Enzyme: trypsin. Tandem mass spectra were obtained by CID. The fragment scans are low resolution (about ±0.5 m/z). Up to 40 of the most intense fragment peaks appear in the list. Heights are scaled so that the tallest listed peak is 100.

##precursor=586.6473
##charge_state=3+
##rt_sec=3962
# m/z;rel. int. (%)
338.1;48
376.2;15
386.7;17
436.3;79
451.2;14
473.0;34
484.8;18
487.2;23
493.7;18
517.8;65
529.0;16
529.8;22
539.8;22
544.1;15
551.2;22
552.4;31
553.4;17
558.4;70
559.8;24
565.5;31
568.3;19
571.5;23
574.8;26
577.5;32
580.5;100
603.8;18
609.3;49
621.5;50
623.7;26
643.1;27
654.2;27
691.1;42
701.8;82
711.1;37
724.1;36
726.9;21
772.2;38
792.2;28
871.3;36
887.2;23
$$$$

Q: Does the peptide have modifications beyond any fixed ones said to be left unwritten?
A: Yes: a TMT 6/10/11-plex tag on the N-terminus.

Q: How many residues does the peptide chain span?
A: 13 residues long.

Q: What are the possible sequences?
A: [+229.1629]-INSVEVYDGTLYR, 0.99

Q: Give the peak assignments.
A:
338.1,y2
436.3,b6^2
451.2,y3
493.7,y8^2
517.8,b7^2
544.1,b3
552.4,y4
558.4,y9^2
580.5,prec-H2O^3
603.8,b9^2
609.3,y5
643.1,b4
654.2,b10^2
701.8,b11-H2O^2
711.1,b11^2
724.1,y6
772.2,b5
792.2,b12^2
871.3,b6
887.2,y7

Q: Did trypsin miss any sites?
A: There are none.